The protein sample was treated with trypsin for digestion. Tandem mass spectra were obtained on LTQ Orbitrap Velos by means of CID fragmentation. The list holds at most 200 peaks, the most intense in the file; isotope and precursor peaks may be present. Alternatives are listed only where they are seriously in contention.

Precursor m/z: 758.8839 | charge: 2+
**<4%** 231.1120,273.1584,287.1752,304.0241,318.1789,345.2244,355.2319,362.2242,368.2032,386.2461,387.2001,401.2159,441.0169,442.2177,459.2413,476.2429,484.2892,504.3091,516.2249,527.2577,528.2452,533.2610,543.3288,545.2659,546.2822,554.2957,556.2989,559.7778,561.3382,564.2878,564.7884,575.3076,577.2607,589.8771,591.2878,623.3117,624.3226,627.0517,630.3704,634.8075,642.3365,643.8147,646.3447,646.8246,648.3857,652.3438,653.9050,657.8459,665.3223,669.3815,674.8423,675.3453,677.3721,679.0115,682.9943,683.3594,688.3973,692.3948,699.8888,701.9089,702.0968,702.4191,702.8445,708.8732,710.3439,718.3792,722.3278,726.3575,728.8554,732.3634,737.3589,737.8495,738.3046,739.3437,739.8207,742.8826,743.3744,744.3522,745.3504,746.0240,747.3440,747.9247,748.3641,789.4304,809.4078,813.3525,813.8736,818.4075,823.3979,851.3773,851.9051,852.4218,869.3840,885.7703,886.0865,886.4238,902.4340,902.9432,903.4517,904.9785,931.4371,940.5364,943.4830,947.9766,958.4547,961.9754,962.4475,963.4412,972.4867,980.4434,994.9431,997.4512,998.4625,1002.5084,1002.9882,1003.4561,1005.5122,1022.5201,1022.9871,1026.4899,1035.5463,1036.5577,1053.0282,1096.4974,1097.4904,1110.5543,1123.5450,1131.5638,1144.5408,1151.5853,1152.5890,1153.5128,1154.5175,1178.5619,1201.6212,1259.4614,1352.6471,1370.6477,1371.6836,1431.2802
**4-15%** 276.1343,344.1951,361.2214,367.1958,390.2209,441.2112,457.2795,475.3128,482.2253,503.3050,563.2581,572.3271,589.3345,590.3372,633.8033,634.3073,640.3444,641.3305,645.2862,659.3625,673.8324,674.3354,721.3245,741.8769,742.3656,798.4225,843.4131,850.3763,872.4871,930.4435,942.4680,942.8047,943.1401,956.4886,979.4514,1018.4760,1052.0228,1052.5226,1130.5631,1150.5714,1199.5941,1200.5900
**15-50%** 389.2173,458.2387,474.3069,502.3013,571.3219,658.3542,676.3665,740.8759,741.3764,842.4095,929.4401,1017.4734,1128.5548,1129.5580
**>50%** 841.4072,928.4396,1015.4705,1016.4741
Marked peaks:
- 1015.4705: y9
- 928.4396: y8
- 841.4072: y7
- 1016.4741: y9+i
- 502.3013: b5
- 929.4401: y8+i
- 842.4095: y7+i
- 1128.5548: y10
- 389.2173: b4
- 571.3219: b6-H2O
- 1129.5580: y10+i
- 474.3069: a5
- 1017.4734: y9+2i
- 658.3542: b7-H2O
- 676.3665: b7
- 1199.5941: y11
- 589.3345: b6
- 645.2862: y5
- 673.8324: y12^2
- 503.3050: b5+i
- 361.2214: a4
- 930.4435: y8+2i
- 674.3354: y12^2+i
- 843.4131: y7+2i
- 482.2253: y4
- 367.1958: y3
- 1130.5631: y10+2i
- 276.1343: internal GFA
- 659.3625: b7-H2O+i
- 872.4871: b9
- 1200.5900: y11+i
- 1150.5714: b11
- 390.2209: b4+i
- 572.3271: b6-H2O+i
- 590.3372: b6+i
- 1018.4760: y9+3i
- 475.3128: a5+i
- 677.3721: b7+i
- 318.1789: b3
- 561.3382: a6
- 1110.5543: y10-H2O
- 1035.5463: b10
- 997.4512: y9-H2O
- 1370.6477: b13
- 674.8423: y12^2+2i
- 1131.5638: y10+3i
- 744.3522: y6
- 504.3091: b5+2i
- 665.3223: y12-NH3^2
- 362.2242: a4+i
- 1352.6471: b13-H2O
- 998.4625: y9-H2O+i
- 1036.5577: b10+i
- 675.3453: y12^2+3i
- 484.2892: b5-H2O
- 591.2878: y11-H2O^2
Top candidate: IGFALSSPVYN(+0.98)GYK
Certainty: 99%
Lower-ranked matches: nothing close
Formula: C72H105N15O21; Matched intensity: 65%; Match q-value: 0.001; Precursor neutral mass: 1515.753 Da; Residues whose order the peaks leave open: I1-G2, G12-Y13